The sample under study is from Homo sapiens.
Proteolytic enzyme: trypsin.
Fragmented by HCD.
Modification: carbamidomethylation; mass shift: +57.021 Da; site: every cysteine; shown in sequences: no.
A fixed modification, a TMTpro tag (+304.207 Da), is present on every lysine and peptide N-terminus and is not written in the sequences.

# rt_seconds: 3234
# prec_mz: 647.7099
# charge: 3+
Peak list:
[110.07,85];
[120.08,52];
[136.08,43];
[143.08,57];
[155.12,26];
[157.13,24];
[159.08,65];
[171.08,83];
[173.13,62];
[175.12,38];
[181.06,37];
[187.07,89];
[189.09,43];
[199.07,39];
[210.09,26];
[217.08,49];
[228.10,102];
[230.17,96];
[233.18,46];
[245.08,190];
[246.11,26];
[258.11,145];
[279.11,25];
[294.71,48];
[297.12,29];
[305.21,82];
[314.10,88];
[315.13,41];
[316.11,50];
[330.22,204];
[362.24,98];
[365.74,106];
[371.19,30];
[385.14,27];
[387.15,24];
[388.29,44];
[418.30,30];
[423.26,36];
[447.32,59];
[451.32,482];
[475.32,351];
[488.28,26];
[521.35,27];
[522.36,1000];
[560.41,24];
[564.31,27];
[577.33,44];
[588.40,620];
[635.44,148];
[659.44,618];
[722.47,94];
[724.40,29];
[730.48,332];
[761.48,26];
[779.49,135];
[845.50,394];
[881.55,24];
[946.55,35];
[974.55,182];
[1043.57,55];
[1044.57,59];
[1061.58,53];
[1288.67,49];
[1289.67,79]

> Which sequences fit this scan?
GILAADESTGSIAK (secure)

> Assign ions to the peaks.
ion	m/z
y1 +K	451.32
y2 +A	522.36
y3 +I	635.44
y4 +S	722.47
y5 +G	779.49
b1 +G	362.24
b2 +I	475.32
b3 +L	588.40
b4 +A	659.44
b5 +A	730.48
b6 +D	845.50
b7 +E	974.55
b8 +S	1061.58
y5-H2O	761.48
b8-H2O	1043.57
b11-H2O	1288.67
a2	447.32
a3	560.41
a7	946.55
internal AA	143.08
internal TG	159.08
internal ST-H2O	171.08
internal AD	187.07
internal ST	189.09
internal ES-H2O	199.07
internal ES	217.08
internal STG-H2O	228.10
internal DE	245.08
internal STG	246.11
internal AAD	258.11
internal ADE	316.11
internal LAAD	371.19
internal AADE	387.15
cleaved tag	305.21
b8-H2O+i	1044.57

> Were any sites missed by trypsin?
Zero.

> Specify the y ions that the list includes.
y1, y2, y3, y4 and y5.

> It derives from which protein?
Fructose-bisphosphate aldolase A (ALDOA, P04075), residues 29 to 42.